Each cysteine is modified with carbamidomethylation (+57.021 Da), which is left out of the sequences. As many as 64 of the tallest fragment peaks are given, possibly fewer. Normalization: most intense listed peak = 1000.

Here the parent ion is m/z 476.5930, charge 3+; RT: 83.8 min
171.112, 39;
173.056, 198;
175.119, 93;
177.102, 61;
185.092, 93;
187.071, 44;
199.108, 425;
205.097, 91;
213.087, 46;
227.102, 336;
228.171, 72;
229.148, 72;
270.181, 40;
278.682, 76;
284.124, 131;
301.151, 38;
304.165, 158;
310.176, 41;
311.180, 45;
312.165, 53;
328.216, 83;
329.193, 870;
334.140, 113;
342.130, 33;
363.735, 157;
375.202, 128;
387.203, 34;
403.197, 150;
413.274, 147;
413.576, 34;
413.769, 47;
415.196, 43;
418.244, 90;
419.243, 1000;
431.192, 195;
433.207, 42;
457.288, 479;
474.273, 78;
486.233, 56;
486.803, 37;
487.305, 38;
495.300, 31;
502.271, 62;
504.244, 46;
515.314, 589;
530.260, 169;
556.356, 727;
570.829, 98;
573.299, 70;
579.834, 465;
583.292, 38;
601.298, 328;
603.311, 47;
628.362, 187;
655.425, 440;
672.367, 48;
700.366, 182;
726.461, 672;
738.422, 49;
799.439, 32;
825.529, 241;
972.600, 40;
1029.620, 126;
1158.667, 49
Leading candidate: GDPEGFVAVVKPGR, 0.99
Elemental formula: C64H102N18O19
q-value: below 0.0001
Protein match: Large ribosomal subunit protein uL16 (rplP, O66438)
Measured neutral mass: 1426.757 Da
Residues whose order the peaks leave open: G1-D2, P12-G13
What each peak is: y1 (175.119); y3 (329.193); y4 (457.288); y4²⁺ (229.148); y5 (556.356); y5²⁺ (278.682); y6 (655.425); y6²⁺ (328.216); y7 (726.461); y7²⁺ (363.735); y8 (825.529); y9 (972.600); y9²⁺ (486.803); y10 (1029.620); y10²⁺ (515.314); y11 (1158.667); y11²⁺ (579.834); y12²⁺ (628.362); y12³⁺ (419.243); b2 (173.056); y3-H2O (311.180); y3-NH3 (312.165); y11-H2O²⁺ (570.829); int(VA) (171.112); int(GF-CO) (177.102); int(DP-CO) (185.092); int(EG) (187.071); int(PE-CO) (199.108); int(GF) (205.097); int(DP) (213.087); int(PE) (227.102); int(VK) (228.171); int(VAV) (270.181); int(PEG) (284.124); int(GFV) (304.165); int(EGF) (334.140); int(DPE) (342.130); int(GFVA) (375.202); int(PEGF) (431.192); int(EGFV) (433.207); int(PEGFV) (530.260); int(PEGFVA) (601.298); y9²⁺ isotope (487.305)

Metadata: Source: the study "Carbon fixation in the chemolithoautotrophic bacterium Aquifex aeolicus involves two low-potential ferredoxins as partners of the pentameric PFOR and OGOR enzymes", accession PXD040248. Organism of origin: Aquifex aeolicus. Sample conditions: strain: VF5; material: cells; medium: SME mineral medium with thiosulfate under H2/CO2; time: late exponential phase; extract: total protein extract (5% SDS), S-Trap digestion. The digestion used trypsin. How were the spectra acquired? On Q Exactive, using HCD.